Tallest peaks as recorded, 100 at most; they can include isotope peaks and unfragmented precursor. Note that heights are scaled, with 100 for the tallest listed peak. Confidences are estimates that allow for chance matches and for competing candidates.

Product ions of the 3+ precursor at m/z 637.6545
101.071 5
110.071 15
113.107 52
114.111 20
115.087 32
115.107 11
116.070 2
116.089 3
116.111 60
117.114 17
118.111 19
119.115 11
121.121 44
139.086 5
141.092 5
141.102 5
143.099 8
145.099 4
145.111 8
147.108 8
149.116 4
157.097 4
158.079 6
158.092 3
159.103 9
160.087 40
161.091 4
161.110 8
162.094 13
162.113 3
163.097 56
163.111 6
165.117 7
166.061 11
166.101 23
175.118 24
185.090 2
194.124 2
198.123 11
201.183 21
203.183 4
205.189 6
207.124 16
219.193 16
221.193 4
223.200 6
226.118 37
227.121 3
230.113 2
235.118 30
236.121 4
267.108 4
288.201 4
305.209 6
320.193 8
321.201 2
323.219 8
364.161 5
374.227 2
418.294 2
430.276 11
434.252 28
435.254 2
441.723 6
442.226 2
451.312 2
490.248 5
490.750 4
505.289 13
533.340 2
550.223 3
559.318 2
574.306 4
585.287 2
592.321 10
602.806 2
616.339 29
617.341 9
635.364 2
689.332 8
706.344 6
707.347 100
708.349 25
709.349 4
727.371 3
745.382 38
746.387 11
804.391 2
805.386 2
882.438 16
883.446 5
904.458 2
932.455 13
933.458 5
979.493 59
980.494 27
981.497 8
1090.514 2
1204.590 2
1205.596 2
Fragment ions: imm(Q) = 101.071; imm(H) = 110.071; reporter = 113.107; reporter = 114.111; reporter = 115.107; reporter = 116.111; reporter = 117.114; reporter = 118.111; reporter = 119.115; reporter = 121.121; y1-NH3 = 158.092; y1 = 175.118; int. PQ-CO = 198.123; y4-NH3^2 = 207.124; int. PQ = 226.118; int. PQ M+1 = 227.121; int. PH = 235.118; int. PH M+1 = 236.121; int. HE = 267.108; y2 = 288.201; tag ion = 305.209; int. PHE = 364.161; y4 = 430.276; b1 = 434.252; b1 M+1 = 435.254; y8^2 = 441.723; y8^2 M+1 = 442.226; y9^2 = 490.248; y9^2 M+1 = 490.750; b2 = 505.289; int. PHEGE = 550.223; y5 = 559.318; b3-H2O = 574.306; b3 = 592.321; y11^2 = 602.806; y6 = 616.339; y6 M+1 = 617.341; b4-H2O = 689.332; b4 = 707.347; b4 M+1 = 708.349; b4 M+2 = 709.349; y7-H2O = 727.371; y7 = 745.382; y7 M+1 = 746.387; b5 = 804.391; y8 = 882.438; y8 M+1 = 883.446; a6 = 904.458; b6 = 932.455; b6 M+1 = 933.458; y9 = 979.493; y9 M+1 = 980.494; y9 M+2 = 981.497; y10-NH3 = 1090.514; y11 = 1204.590; y11 M+1 = 1205.596
Possible sequences:
#1 (itraq8)-EASDPQPHEGEAALR 99%
Mods: an iTRAQ 8-plex tag on the N-terminus | Formula: C73[13C]7H127N24[15N]O29 | Mass error: -1.0 ppm | Share of listed intensity explained: 70% | Bond coverage: 13 of 14 | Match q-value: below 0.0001 | Precursor neutral mass: 1909.942 Da

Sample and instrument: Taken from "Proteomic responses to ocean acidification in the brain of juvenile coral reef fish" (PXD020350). Sample: Acanthochromis polyacanthus. Conditions of this sample: material: whole brain; time: juvenile, 5 weeks old; extract: protein, tryptic peptides, SCX fractionated; mixed channels: control and elevated CO2 (short-term, long-term, inter-generational) for sensitive and tolerant parental phenotypes. Proteolysis: trypsin. Which instrument? Q Exactive HF.